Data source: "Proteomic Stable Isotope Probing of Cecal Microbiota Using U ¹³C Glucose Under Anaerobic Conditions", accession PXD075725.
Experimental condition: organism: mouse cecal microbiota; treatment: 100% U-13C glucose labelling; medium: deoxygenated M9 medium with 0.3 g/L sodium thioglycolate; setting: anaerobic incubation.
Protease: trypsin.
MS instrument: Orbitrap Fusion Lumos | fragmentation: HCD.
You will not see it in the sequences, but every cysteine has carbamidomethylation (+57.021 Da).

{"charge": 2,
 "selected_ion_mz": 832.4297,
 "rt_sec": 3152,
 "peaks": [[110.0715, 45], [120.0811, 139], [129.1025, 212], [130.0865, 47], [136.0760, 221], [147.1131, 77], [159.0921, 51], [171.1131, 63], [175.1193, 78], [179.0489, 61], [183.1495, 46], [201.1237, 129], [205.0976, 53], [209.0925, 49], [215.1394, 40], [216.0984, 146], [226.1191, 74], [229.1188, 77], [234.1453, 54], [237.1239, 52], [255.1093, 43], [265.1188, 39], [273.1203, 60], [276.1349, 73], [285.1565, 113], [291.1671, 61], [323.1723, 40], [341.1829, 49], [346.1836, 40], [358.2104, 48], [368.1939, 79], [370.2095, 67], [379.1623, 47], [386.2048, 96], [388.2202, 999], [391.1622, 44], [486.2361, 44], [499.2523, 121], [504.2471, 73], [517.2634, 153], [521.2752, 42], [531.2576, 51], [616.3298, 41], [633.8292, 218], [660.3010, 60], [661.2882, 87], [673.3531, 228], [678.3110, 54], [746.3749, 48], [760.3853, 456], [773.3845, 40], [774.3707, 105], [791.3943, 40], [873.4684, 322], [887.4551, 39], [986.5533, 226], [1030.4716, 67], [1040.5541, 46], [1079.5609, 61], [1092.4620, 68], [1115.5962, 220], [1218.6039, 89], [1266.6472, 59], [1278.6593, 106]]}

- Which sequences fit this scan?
  #1 LGNTYELLSGVEPGSK	99%

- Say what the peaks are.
  y1-H2O: 129.1025
y1-NH3: 130.0865
imm Y: 136.0760
y1: 147.1131
b2: 171.1131
internal-LS: 201.1237
internal-NT: 216.0984
internal-VE: 229.1188
y2: 234.1453
internal-TY-CO: 237.1239
internal-GNT-H2O: 255.1093
internal-TY: 265.1188
internal-GNT: 273.1203
b3: 285.1565
y3: 291.1671
a4: 358.2104
b4-H2O: 368.1939
y4-H2O: 370.2095
internal-NTY: 379.1623
b4: 386.2048
y4: 388.2202
y5-H2O: 499.2523
y5: 517.2634
b5-H2O: 531.2576
y6: 616.3298
b6-H2O: 660.3010
b6-NH3: 661.2882
y7: 673.3531
b6: 678.3110
y8: 760.3853
b7-H2O: 773.3845
b7-NH3: 774.3707
b7: 791.3943
y9: 873.4684
b8-NH3: 887.4551
y10: 986.5533
y11: 1115.5962
y12: 1278.6593

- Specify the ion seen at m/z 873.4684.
  For m/z 873.4684, the assignment is y9: the last 9 residues (LSGVEPGSK), charge 1+.